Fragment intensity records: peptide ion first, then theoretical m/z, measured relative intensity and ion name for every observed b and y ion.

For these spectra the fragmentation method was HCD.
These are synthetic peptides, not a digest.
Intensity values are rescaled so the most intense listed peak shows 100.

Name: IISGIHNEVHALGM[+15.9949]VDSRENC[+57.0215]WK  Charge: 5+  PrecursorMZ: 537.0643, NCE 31
147.113|24 y1
227.175|15 b2
371.229|4 b4
490.224|100 y7++
493.223|16 y3
504.231|4 y12+++
573.596|28 y14+++
597.272|9 y9++
606.619|11 y15+++
649.335|4 b18+++
687.647|10 y17+++
699.300|28 y11++
733.334|27 y18+++
755.842|19 y12++
790.036|6 y20+++
791.361|25 y13++
819.046|14 y21+++
859.891|9 y14++

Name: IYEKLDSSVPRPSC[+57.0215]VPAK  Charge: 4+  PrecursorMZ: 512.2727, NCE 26
147.113|4 y1
277.155|4 b2
315.203|2 y3
337.852|1 y9+++
381.705|1 b6++
506.274|36 y9++
534.292|3 b4
547.631|8 y15+++
555.808|3 y10++
590.645|27 y16+++
599.324|4 y11++
610.314|2 b16+++
642.840|6 y12++
645.000|100 y17+++
700.354|7 y13++
756.896|11 y14++
820.943|2 y15++
936.467|2 b8

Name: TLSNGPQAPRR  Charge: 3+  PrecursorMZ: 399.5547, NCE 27
175.119|2 y1
214.640|1 y3++
215.139|6 b2
250.159|1 y4++
302.171|1 b3
314.188|1 y5++
362.714|3 y6++
391.225|8 y7++
428.273|1 y3
448.246|8 y8++
473.235|1 b5
491.762|100 y9++
499.310|1 y4
511.773|1 b10++
548.305|5 y10++
570.288|1 b6
627.369|1 y5
724.421|1 y6
781.443|1 y7

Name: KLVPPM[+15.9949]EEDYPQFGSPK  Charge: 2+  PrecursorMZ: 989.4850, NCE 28
147.113|1 y1
242.186|1 b2
244.166|11 y2
331.198|2 y3
341.255|15 b3
388.219|2 y4
438.307|2 b4
535.287|2 y5
663.346|1 y6
682.396|1 b6
760.399|5 y7
770.835|5 y13++
811.438|1 b7
819.361|100 y14++
867.906|1 b15++
868.895|5 y15++
923.462|7 y8
925.438|1 y16++
1038.489|1 y9
1055.508|2 b9
1167.532|1 y10
1218.571|1 b10
1296.574|1 y11
1540.662|1 y13
1637.715|1 y14

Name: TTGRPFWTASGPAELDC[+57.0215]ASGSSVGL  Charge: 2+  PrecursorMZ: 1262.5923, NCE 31
189.123|16 y2
416.225|86 b4
519.277|12 y6
660.346|38 b6
730.352|27 b14++
844.407|14 b16++
846.426|63 b7
924.423|12 b17++
947.473|57 b8
959.941|17 b18++
1018.510|78 b9
1105.542|84 b10
1162.564|100 b11
1330.654|58 b13
1459.696|96 b14
1572.781|41 b15
1687.807|55 b16
1918.875|20 b18

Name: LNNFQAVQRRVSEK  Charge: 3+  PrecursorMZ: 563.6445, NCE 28
147.113|4 y1
228.134|20 b2
342.177|4 b3
451.762|1 y7++
462.256|1 y4
489.246|1 b4
501.296|2 y8++
536.288|1 b9++
536.815|8 y9++
600.844|20 y10++
674.378|27 y11++
731.400|100 y12++
771.910|10 b13++
788.421|88 y13++

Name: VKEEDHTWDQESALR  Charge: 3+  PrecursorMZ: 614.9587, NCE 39
175.119|84 y1
228.171|15 b2
288.203|15 y2
357.213|8 b3
359.240|15 y3
369.674|4 b6++
420.198|2 b7++
446.272|78 y4
486.256|2 b4
570.751|1 b9++
575.315|45 y5
601.283|4 b5
621.797|8 y10++
679.310|3 y11++
703.373|100 y6
738.342|7 b6
808.353|5 y13++
818.400|83 y7
839.389|3 b7
872.400|3 y14++
1004.480|70 y8
1105.527|50 y9
1140.496|1 b9
1242.586|8 y10
1357.613|3 y11

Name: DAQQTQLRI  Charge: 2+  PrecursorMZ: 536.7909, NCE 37
132.102|3 y1
187.071|42 b2
288.203|40 y2
315.130|17 b3
315.700|1 y5++
401.287|32 y3
443.188|3 b4
529.346|35 y4
544.236|1 b5
630.393|90 y5
758.452|100 y6
886.510|27 y7

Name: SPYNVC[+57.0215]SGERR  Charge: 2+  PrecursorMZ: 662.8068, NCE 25
175.119|48 y1
185.092|13 b2
331.220|100 y2
462.198|14 b4
561.267|16 b5
570.764|31 y9++
604.316|9 y5
619.291|13 y10++
994.393|43 b9
1150.495|38 b10

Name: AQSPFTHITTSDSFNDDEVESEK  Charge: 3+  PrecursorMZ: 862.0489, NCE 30
147.113|8 y1
200.103|100 b2
287.135|45 b3
363.187|36 y3
492.230|36 y4
591.298|26 y5
606.257|6 y10++
687.320|6 b13++
720.341|25 y6
835.368|40 y7
882.447|6 b8
950.395|47 y8
983.495|10 b9
1027.445|7 y18++
1064.438|83 y9
1149.506|36 y20++
1193.022|49 y21++
1211.506|28 y10
1298.538|22 y11
1413.565|6 y12
1500.597|8 y13
1702.693|6 y15

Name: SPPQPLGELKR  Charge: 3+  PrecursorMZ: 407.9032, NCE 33
152.111|1 y2++
175.119|19 y1
185.092|18 b2
208.653|5 y3++
282.145|1 b3
301.685|3 y5++
303.214|6 y2
358.227|3 y6++
406.753|22 y7++
410.203|5 b4
416.298|11 y3
470.782|1 y8++
507.256|2 b5
519.309|7 y9++
545.341|3 y4
567.835|2 y10++
602.362|32 y5
715.446|11 y6
812.499|100 y7
940.557|2 y8